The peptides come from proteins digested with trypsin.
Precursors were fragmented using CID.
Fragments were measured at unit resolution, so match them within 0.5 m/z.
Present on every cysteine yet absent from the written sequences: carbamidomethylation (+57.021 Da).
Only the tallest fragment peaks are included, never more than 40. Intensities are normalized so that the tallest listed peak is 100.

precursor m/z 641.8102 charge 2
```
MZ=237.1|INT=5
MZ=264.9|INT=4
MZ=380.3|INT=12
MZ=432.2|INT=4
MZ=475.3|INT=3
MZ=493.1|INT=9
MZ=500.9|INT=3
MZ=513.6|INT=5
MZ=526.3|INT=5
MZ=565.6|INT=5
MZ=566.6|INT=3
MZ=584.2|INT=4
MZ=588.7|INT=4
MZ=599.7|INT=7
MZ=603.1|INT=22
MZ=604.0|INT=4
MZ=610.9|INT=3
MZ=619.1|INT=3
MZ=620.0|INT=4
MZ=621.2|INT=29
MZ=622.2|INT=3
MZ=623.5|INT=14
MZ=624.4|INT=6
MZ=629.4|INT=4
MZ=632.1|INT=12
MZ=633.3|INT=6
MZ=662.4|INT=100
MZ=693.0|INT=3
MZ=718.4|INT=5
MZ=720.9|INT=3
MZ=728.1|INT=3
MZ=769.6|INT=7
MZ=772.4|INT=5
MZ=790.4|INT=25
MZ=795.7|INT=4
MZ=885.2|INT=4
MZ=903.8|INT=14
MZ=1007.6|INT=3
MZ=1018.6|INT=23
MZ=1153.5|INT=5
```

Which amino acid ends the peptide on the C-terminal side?
It is arginine (R).

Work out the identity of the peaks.
662.4 y6 | 790.4 y7 | 903.8 y8 | 1018.6 y9 | 380.3 b3 | 493.1 b4 | 621.2 b5 | 718.4 b6 | 1007.6 b9 | 772.4 y7-H2O | 475.3 b4-H2O | 603.1 b5-H2O | 237.1 a2 | 604.0 b5-H2O iso1 | 622.2 b5 iso1

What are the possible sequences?
TYDLQPTMGTR, 99%

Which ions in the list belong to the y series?
y6, y7, y8 and y9.

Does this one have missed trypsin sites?
Missed cleavages: none.